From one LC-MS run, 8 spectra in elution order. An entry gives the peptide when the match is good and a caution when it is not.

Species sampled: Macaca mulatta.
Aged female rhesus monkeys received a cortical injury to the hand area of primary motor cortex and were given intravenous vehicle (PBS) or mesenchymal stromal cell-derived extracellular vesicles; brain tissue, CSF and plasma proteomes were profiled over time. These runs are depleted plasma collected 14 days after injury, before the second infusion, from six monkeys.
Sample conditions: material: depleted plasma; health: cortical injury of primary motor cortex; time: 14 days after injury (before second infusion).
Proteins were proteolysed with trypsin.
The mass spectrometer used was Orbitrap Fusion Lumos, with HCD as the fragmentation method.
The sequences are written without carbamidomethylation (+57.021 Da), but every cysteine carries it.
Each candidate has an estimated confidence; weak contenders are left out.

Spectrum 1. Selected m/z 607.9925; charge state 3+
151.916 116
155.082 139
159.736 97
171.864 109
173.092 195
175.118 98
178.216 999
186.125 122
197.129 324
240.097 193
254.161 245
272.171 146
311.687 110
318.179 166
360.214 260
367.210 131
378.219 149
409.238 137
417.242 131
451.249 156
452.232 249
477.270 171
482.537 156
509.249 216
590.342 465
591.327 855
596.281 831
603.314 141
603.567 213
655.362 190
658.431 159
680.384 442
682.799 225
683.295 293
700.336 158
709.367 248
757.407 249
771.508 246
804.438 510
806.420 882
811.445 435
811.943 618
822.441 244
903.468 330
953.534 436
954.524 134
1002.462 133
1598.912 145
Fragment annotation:
* 806.420 = y8
* 596.281 = y6
* 811.943 = y16^2 M+1
* 804.438 = b8-H2O
* 811.445 = y16^2
* 903.468 = y9
* 452.232 = y4
* 709.367 = y7
* 822.441 = b8
* 509.249 = y5
* 173.092 = a2
* 451.249 = b9-H2O^2
* 367.210 = b7-H2O^2
* 175.118 = y1
Sequences that fit:
1. EAPSLRPAPPPISGGGYR | 99%

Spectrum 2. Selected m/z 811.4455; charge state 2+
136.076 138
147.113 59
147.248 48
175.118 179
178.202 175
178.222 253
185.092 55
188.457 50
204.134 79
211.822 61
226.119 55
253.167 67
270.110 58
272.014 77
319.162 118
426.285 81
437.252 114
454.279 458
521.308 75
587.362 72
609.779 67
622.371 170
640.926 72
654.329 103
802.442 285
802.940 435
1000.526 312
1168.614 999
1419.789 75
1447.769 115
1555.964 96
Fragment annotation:
* 1168.614 = y12
* 454.279 = b4
* 802.940 = precursor-NH3^2
* 1000.526 = y10
* 802.442 = precursor-H2O^2
* 175.118 = y1
* 622.371 = b6
* 136.076 = immonium Y
* 1447.769 = b15
* 437.252 = b4-NH3
* 426.285 = a4
* 1419.789 = y14-H2O
* 185.092 = b2
Sequences that fit:
1. PSLRPAPPPISGGGYR | 85%

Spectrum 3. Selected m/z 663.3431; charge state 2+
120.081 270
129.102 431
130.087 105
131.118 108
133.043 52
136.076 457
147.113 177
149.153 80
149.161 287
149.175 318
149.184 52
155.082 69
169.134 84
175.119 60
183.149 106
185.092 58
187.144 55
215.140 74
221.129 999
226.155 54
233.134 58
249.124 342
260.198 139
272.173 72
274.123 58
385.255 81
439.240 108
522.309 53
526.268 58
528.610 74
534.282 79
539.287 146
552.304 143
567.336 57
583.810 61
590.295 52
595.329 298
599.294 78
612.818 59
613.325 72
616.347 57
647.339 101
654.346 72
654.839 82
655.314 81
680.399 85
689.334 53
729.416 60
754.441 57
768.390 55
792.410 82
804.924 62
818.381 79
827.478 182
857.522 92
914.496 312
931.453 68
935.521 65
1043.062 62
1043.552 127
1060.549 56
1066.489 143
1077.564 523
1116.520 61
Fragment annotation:
* 221.129 = a2
* 1077.564 = y8
* 136.076 = immonium Y
* 129.102 = y1-H2O
* 249.124 = b2
* 914.496 = y7
* 120.081 = immonium F
* 147.113 = y1
* 539.287 = y8^2
* 1066.489 = b8
* 552.304 = y4
* 260.198 = y2
* 130.087 = y1-NH3
* 680.399 = y5
* 654.839 = precursor-NH3^2
* 613.325 = y9^2 M+1
* 654.346 = precursor-H2O^2
* 612.818 = y9^2
* 526.268 = internal YSFK
* 1060.549 = y8-NH3
* 590.295 = b9^2
Sequences that fit:
1. TFYSFKYEIK | 99%

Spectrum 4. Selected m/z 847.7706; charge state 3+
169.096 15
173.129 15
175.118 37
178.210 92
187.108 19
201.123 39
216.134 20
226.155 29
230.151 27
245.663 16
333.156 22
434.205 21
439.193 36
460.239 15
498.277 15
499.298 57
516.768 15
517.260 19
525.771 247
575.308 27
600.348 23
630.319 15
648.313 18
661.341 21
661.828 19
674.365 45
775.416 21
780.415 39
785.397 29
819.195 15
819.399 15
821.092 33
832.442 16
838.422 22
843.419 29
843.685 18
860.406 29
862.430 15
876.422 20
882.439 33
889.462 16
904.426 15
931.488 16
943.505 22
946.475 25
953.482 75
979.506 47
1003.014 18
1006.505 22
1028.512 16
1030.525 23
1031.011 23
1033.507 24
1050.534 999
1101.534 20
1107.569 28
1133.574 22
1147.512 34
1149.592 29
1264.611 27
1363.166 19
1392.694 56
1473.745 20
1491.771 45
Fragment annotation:
* 1050.534 = y10
* 525.771 = y10^2
* 953.482 = y9
* 499.298 = y4
* 1392.694 = b13
* 979.506 = b9
* 1491.771 = b14
* 674.365 = b6
* 175.118 = y1
* 882.439 = y8
* 1149.592 = y11
* 1107.569 = b10
* 575.308 = y11^2
* 230.151 = b2
* 1033.507 = y10-NH3
* 600.348 = y5
* 333.156 = internal GFQ
* 434.205 = internal TGFQ
* 661.341 = b12^2
* 775.416 = b7
* 1473.745 = b14-H2O
* 517.260 = y10-NH3^2
* 832.442 = b8
* 169.096 = internal PA
* 516.768 = y10-H2O^2
* 460.239 = b4
Sequences that fit:
1. TKTETITGFQVDAVPAN(-nh3)GQTPVQR | 40%
2. TKTETITGFQVDAVPANGQ(-nh3)TPVQR | 30%

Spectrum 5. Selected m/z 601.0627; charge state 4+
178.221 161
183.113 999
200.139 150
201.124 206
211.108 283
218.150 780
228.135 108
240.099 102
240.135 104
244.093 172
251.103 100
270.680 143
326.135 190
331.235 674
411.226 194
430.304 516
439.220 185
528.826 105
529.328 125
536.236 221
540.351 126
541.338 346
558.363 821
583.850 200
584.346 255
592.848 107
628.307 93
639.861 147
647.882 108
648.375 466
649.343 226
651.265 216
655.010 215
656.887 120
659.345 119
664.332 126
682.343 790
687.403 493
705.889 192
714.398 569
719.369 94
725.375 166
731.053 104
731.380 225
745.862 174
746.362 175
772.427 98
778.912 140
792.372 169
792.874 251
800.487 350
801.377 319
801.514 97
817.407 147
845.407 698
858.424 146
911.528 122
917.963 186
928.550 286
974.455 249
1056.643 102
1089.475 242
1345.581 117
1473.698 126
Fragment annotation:
* 183.113 = a2
* 558.363 = y5
* 682.343 = b6
* 218.150 = y2
* 845.407 = b7
* 331.235 = y3
* 714.398 = y12^2
* 430.304 = y4
* 687.403 = y6
* 648.375 = y11-NH3^2
* 800.487 = y7
* 541.338 = y5-NH3
* 801.377 = b13^2
* 928.550 = y8
* 211.108 = b2
* 584.346 = y10-NH3^2
* 792.874 = b13-H2O^2 M+1
* 974.455 = b8
* 1089.475 = b9
* 536.236 = b9-H2O^2
* 655.010 = y16^3
* 201.124 = y2-NH3
* 583.850 = y10-H2O^2
* 411.226 = a4
* 705.889 = y12-NH3^2
* 326.135 = b3
* 917.963 = y15^2
* 439.220 = b4
* 244.093 = internal DQ
* 792.372 = b13-H2O^2
* 200.139 = y2-H2O
* 817.407 = a7
* 778.912 = y13^2
* 1473.698 = b12
* 664.332 = b6-H2O
* 529.328 = y9^2 M+1
* 911.528 = y8-NH3
* 656.887 = y11^2
* 1345.581 = b11
* 228.135 = internal QV
* 647.882 = y11-H2O^2
* 592.848 = y10^2
* 528.826 = y9^2
* 731.053 = y18^3
* 1056.643 = y9
Sequences that fit:
1. (pyro)-EVDLKDYEDQQKQLEQVIAK | 70%

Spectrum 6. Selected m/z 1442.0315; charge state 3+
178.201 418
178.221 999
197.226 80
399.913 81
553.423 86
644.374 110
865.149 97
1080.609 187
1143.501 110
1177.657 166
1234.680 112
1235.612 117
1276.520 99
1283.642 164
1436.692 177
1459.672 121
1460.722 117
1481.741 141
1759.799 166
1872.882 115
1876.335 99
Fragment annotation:
* 1080.609 = y10
* 1177.657 = y11
* 1481.741 = y14
* 1459.672 = b13
* 1234.680 = y12
* 644.374 = y6
Sequences that fit:
1. VGPNSVQCYHFGLSPDLPTCKEQVQSCGPPPELLNGNVK picked at isotope +1 | 60%

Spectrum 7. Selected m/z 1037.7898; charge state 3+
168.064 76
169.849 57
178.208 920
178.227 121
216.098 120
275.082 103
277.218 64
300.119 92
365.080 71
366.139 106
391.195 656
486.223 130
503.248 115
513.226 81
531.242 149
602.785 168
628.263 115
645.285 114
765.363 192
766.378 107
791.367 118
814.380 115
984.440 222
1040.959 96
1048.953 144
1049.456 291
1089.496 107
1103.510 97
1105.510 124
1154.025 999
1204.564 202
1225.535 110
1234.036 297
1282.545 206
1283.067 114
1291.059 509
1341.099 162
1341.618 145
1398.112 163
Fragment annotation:
* 1154.025 = y19^2
* 391.195 = y3
* 1291.059 = y21^2
* 1234.036 = y20^2
* 1049.456 = y17^2 M+1
* 984.440 = y16^2
* 1282.545 = y21-NH3^2
* 1204.564 = y10
* 765.363 = y13^2
* 602.785 = y10^2
* 1398.112 = y23^2
* 531.242 = b5
* 1048.953 = y17^2
* 1105.510 = y18^2
* 216.098 = b2
* 791.367 = y6
* 503.248 = a5
* 628.263 = b6-NH3
* 645.285 = b6
* 1225.535 = y20-NH3^2
* 275.082 = internal NC
* 300.119 = b3-NH3
* 513.226 = b5-H2O
Sequences that fit:
1. TNTN(deam)VNCPIECFMPLDVQADREDSRE | 65%

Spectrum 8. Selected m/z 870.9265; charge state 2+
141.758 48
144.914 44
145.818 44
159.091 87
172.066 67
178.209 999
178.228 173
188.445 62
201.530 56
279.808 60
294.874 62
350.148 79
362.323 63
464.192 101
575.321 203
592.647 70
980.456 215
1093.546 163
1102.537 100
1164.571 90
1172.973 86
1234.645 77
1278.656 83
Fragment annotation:
* 980.456 = y8
* 575.321 = y4
* 1093.546 = y9
* 464.192 = b3
* 1164.571 = y10
* 159.091 = immonium W
* 350.148 = b2
Sequences that fit:
1. WYNLAIGSTCPW(diox)LK | 40%